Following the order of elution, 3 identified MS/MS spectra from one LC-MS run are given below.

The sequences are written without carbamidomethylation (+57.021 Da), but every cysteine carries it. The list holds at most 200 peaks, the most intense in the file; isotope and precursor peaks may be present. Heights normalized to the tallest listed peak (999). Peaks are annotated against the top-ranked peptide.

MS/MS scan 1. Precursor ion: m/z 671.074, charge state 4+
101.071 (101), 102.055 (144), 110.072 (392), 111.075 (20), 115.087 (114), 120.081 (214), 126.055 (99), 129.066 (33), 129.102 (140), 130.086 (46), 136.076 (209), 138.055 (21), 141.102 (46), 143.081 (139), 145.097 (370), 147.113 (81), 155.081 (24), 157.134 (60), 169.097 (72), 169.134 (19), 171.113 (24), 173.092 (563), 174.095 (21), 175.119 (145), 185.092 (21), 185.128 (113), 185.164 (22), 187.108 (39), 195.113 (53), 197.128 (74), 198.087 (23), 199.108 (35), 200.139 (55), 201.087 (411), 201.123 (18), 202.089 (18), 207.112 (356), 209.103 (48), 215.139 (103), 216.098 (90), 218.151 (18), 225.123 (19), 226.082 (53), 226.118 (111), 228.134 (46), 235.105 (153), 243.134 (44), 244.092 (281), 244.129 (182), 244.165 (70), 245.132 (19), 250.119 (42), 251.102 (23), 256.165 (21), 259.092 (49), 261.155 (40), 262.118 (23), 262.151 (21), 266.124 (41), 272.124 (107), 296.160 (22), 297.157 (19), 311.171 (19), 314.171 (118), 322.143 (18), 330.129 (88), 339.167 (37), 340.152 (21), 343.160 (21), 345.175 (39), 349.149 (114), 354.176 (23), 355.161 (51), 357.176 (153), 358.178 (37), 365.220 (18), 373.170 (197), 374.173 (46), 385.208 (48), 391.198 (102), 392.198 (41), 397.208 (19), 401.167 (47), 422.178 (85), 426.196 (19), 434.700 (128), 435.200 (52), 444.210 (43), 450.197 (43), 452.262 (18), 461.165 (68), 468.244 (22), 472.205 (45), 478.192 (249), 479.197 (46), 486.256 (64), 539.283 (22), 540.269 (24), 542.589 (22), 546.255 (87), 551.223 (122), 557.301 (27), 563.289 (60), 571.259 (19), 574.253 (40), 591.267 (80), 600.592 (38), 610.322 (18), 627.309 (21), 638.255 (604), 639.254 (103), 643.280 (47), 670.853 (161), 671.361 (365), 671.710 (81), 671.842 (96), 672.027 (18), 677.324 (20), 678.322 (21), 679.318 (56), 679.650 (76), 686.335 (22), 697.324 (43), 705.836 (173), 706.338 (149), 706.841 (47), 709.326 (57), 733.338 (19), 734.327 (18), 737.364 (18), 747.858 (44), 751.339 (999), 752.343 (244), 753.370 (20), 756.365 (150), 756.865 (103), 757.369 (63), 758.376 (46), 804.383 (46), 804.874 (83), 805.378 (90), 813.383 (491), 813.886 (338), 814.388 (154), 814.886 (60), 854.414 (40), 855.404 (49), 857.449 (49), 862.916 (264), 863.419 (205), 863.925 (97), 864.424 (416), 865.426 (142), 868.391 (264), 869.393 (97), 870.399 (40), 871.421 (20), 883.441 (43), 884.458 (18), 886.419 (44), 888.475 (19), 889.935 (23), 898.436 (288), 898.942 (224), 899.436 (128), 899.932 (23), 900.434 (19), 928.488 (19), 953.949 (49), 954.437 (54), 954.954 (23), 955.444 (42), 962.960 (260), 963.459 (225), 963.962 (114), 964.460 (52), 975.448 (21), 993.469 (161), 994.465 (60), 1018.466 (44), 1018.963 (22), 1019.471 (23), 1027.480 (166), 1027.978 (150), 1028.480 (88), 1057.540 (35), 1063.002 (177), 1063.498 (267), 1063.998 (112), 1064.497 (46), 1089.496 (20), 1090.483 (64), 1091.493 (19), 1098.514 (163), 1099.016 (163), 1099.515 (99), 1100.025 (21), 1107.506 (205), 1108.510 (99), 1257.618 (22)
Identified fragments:
  175.12 y1
  391.20 y3
  643.28 y5
  322.14 y5²⁺
  868.39 y7
  434.70 y7²⁺
  677.32 y11²⁺
  705.84 y12²⁺
  756.37 y13²⁺
  813.38 y14²⁺
  542.59 y14³⁺
  862.92 y15²⁺
  898.44 y16²⁺
  962.96 y17²⁺
  1027.48 y18²⁺
  1063.00 y19²⁺
  1098.51 y20²⁺
  173.09 b2
  244.13 b3
  373.17 b4
  486.26 b5
  886.42 b9
  697.32 y12-NH3²⁺
  747.86 y13-NH3²⁺
  804.38 y14-H2O²⁺
  804.87 y14-NH3²⁺
  854.41 y15-NH3²⁺
  889.94 y16-NH3²⁺
  953.95 y17-H2O²⁺
  954.44 y17-NH3²⁺
  1018.47 y18-H2O²⁺
  155.08 b2-H2O
  226.12 b3-H2O
  355.16 b4-H2O
  468.24 b5-H2O
  539.28 b6-H2O
  610.32 b7-H2O
  145.10 a2
  345.18 a4
  256.17 int(IAA)
  272.12 int(AAE)
  296.16 int(AEI-H2O)
  314.17 int(AEI)
  330.13 int(AEE)
  385.21 int(AAEI)
  401.17 int(AAEE)
  101.07 immonium Q
  102.06 immonium E
  110.07 immonium H
  111.08 immonium H isotope
  174.10 b2 isotope
  245.13 b3 isotope
  374.17 b4 isotope
  392.20 y3 isotope
  435.20 y7²⁺ isotope
  706.34 y12²⁺ isotope
  706.84 y12²⁺ 2nd isotope
  756.87 y13²⁺ isotope
  757.37 y13²⁺ 2nd isotope
  805.38 y14-NH3²⁺ isotope
  813.89 y14²⁺ isotope
  814.39 y14²⁺ 2nd isotope
  814.89 y14²⁺ 3rd isotope
  863.42 y15²⁺ isotope
  863.93 y15²⁺ 2nd isotope
  869.39 y7 isotope
  870.40 y7 2nd isotope
  898.94 y16²⁺ isotope
  899.44 y16²⁺ 2nd isotope
  899.93 y16²⁺ 3rd isotope
  963.46 y17²⁺ isotope
  963.96 y17²⁺ 2nd isotope
  964.46 y17²⁺ 3rd isotope
  1018.96 y18-H2O²⁺ isotope
  1019.47 y18-H2O²⁺ 2nd isotope
  1027.98 y18²⁺ isotope
  1028.48 y18²⁺ 2nd isotope
  1063.50 y19²⁺ isotope
  1064.00 y19²⁺ 2nd isotope
  1064.50 y19²⁺ 3rd isotope
  1099.02 y20²⁺ isotope
  1099.52 y20²⁺ 2nd isotope
  1100.03 y20²⁺ 3rd isotope
Match: TAAEIAAEEAVNTGTLRDPQHDSER
Probability: 0.99
Matched intensity: 49%
Probably co-isolated: SFNEILSECSR [z=2] - y2 262.15, b3 349.15, b4 478.19, y4 551.22, y5 638.26, y6 751.34, y7 864.42, y8 993.47, y9 1107.51

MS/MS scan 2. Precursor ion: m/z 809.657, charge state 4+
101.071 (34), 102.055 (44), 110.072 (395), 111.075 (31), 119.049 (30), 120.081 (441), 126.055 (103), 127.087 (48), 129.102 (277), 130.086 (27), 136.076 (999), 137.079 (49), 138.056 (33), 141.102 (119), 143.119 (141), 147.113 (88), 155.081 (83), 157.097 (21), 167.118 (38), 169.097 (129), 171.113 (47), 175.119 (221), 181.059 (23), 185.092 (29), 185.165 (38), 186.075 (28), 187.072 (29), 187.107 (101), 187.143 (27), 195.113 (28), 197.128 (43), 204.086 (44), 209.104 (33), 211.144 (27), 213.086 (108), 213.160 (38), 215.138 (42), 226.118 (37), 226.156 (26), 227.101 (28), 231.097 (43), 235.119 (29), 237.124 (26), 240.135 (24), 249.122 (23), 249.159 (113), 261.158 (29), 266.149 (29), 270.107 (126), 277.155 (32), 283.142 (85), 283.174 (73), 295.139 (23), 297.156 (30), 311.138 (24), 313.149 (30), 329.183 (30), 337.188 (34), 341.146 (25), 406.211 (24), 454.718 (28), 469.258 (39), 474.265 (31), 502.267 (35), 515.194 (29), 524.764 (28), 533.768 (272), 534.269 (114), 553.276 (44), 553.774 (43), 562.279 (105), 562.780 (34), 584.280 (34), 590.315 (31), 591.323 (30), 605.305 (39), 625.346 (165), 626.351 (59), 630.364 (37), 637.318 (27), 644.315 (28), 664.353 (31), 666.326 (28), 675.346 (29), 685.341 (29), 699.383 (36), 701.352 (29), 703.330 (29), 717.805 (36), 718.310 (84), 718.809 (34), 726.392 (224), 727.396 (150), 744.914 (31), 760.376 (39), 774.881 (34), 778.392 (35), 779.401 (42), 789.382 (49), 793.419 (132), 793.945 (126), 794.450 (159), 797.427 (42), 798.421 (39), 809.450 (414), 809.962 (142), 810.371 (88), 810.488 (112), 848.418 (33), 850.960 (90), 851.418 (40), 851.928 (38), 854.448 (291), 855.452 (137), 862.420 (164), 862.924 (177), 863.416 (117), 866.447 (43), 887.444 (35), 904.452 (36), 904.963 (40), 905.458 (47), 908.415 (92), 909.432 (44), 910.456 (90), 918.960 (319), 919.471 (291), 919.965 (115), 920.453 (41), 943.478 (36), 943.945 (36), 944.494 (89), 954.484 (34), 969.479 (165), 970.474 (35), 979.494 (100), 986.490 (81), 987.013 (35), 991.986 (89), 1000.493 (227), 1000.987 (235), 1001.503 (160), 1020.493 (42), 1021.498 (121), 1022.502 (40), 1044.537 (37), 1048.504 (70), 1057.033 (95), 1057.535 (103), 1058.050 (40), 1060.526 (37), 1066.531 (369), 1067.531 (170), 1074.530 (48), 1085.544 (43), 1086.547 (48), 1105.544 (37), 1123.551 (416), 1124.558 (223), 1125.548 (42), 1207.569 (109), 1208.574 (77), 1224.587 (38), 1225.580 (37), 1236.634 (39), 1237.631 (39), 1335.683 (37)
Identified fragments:
  175.12 y1
  469.26 y3
  625.35 y5
  726.39 y6
  797.43 y7
  854.45 y8
  969.48 y9
  1066.53 y10
  533.77 y10²⁺
  1123.55 y11
  562.28 y11²⁺
  1236.63 y12
  664.35 b7
  908.42 b9
  454.72 b9²⁺
  1021.50 b10
  1207.57 b12
  1335.68 b13
  862.42 b17²⁺
  918.96 b18²⁺
  1000.49 b19²⁺
  1057.03 b20²⁺
  1085.54 b21²⁺
  1048.50 y10-H2O
  524.76 y10-H2O²⁺
  1105.54 y11-H2O
  553.28 y11-H2O²⁺
  169.10 b2-NH3
  1060.53 b11-H2O
  910.46 b18-NH3²⁺
  991.99 b19-NH3²⁺
  127.09 int(PG-CO)
  129.10 int(GV-CO)
  143.12 int(IG-CO)
  155.08 int(PG)
  157.10 int(GV)
  171.11 int(IG)
  185.09 int(PD-CO)
  187.07 int(GE)
  213.09 int(PD)
  226.16 int(KP)
  249.16 int(IY-CO)
  261.16 int(FI)
  270.11 int(GPD)
  277.16 int(IY)
  283.17 int(KPG)
  329.18 int(ATGV)
  341.15 int(PDGA)
  502.27 int(PGSFI)
  102.06 immonium E
  110.07 immonium H
  120.08 immonium F
  136.08 immonium Y
  111.08 immonium H isotope
  137.08 immonium Y isotope
  534.27 y10²⁺ isotope
  553.77 y11-H2O²⁺ isotope
  562.78 y11²⁺ isotope
  626.35 y5 isotope
  727.40 y6 isotope
  855.45 y8 isotope
  862.92 b17²⁺ isotope
  970.47 y9 isotope
  1000.99 b19²⁺ isotope
  1022.50 b10 isotope
  1057.54 b20²⁺ isotope
  1067.53 y10 isotope
  1124.56 y11 isotope
  1208.57 b12 isotope
  1237.63 y12 isotope
Match: KGHGGNIEDIGEKPGSFIYIGPDGATGVFFR
Probability: 0.99
Matched intensity: 62%

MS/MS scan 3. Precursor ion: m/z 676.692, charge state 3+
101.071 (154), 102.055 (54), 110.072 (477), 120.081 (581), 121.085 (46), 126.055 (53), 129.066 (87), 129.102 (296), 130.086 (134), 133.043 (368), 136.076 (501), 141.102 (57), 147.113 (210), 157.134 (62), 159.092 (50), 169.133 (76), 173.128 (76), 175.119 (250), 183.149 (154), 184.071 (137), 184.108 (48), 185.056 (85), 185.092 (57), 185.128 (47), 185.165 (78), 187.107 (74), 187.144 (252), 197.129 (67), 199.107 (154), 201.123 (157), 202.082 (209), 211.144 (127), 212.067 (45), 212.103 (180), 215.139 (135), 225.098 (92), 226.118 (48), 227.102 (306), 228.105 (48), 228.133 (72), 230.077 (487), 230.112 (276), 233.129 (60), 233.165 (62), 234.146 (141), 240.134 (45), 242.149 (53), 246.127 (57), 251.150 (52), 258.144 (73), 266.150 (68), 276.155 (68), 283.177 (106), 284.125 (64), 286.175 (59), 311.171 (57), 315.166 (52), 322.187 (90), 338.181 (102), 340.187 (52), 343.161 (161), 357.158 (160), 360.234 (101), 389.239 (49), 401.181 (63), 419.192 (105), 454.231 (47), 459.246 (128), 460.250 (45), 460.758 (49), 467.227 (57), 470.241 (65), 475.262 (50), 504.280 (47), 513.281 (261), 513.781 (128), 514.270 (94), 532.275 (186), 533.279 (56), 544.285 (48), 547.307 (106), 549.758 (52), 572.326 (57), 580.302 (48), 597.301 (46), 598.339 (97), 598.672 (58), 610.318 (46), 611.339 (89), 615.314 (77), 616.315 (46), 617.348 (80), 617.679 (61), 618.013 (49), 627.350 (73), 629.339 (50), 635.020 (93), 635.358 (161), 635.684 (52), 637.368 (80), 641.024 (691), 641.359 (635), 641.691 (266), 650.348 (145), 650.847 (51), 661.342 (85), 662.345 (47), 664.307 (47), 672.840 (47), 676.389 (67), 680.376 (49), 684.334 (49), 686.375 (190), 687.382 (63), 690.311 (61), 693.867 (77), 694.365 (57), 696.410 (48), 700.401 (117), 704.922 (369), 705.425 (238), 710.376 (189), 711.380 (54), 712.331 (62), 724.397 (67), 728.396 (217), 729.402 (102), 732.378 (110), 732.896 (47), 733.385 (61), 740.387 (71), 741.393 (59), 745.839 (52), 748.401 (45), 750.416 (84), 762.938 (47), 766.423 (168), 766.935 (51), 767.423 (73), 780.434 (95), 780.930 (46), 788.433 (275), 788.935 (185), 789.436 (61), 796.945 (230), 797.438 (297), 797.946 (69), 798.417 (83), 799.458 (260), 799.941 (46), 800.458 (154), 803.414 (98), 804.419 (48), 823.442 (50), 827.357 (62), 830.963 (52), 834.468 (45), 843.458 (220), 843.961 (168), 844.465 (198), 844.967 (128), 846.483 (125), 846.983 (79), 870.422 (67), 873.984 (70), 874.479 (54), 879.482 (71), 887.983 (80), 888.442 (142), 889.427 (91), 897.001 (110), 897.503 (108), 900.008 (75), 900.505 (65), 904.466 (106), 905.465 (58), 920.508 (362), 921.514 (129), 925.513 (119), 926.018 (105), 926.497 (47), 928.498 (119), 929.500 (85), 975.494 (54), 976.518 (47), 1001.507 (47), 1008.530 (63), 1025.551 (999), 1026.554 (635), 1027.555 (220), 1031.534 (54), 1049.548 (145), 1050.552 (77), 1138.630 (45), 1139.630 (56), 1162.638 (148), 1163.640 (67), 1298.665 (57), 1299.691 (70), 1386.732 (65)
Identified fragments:
  147.11 y1
  276.16 y2
  389.24 y3
  547.31 y5
  710.38 y6
  920.51 y8
  460.76 y8²⁺
  1049.55 y9
  1162.64 y10
  1299.69 y11
  650.35 y11²⁺
  1386.73 y12
  693.87 y12²⁺
  750.42 y13²⁺
  799.94 y14²⁺
  843.46 y15²⁺
  900.01 y16²⁺
  230.08 b2
  343.16 b3
  129.10 y1-H2O
  130.09 y1-NH3
  258.14 y2-H2O
  1031.53 y9-H2O
  212.07 b2-H2O
  732.38 b13-H2O²⁺
  202.08 a2
  315.17 a3
  338.18 int(LSH)
  340.19 int(LEP)
  467.23 int(SHLE)
  532.28 int(PLYGT)
  102.06 immonium E
  110.07 immonium H
  136.08 immonium Y
  533.28 int(PLYGT) isotope
  650.85 y11²⁺ isotope
  694.37 y12²⁺ isotope
  711.38 y6 isotope
  843.96 y15²⁺ isotope
  844.47 y15²⁺ 2nd isotope
  844.97 y15²⁺ 3rd isotope
  900.51 y16²⁺ isotope
  921.51 y8 isotope
  1050.55 y9 isotope
  1163.64 y10 isotope
Match: NDISVLSHLEPLYGTLEK
Probability: 0.99
Matched intensity: 25%

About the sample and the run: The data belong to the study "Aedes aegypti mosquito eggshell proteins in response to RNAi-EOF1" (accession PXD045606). Source organism: Aedes aegypti aegypti. Proteins were subjected to digestion with trypsin. Spectra were acquired on Q Exactive Plus.